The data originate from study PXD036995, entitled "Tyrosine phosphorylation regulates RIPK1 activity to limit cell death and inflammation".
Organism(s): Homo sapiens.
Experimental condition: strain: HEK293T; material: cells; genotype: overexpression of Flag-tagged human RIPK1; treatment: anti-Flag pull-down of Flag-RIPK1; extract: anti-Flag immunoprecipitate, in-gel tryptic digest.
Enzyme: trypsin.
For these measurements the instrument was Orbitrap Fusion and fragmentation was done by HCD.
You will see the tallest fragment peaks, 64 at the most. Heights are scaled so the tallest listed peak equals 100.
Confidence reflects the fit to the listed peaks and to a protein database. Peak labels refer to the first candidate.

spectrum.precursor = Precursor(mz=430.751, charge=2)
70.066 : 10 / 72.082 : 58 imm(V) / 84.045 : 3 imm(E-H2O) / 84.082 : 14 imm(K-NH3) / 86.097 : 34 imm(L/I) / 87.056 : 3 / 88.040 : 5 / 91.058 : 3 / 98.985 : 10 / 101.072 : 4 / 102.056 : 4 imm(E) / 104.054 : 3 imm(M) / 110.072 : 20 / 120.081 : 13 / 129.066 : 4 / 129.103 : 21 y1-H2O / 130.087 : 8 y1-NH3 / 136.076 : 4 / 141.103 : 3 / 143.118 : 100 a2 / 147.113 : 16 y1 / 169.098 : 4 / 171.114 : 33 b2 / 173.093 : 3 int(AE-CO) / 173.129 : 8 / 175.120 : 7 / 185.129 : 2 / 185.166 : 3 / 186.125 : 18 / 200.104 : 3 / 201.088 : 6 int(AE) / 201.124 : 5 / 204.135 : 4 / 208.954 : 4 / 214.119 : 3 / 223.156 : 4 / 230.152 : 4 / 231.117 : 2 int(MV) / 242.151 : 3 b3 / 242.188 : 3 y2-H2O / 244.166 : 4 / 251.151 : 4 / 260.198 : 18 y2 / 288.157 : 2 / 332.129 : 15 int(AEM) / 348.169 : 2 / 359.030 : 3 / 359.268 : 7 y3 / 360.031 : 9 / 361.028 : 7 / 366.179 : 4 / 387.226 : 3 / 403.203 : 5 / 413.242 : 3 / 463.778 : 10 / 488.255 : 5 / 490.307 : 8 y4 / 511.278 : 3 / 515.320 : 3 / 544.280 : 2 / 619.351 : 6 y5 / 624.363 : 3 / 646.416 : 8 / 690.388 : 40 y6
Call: AVAEMVLK
Match confidence: firm, 99%
Calculated monoisotopic mass: 859.4837 Da; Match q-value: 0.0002; From protein: FAD-dependent oxidoreductase domain-containing protein 1 (FOXRED1, Q96CU9); Protein positions: 451-458; Organism: Homo sapiens; Residues the ladder does not order: A1-V2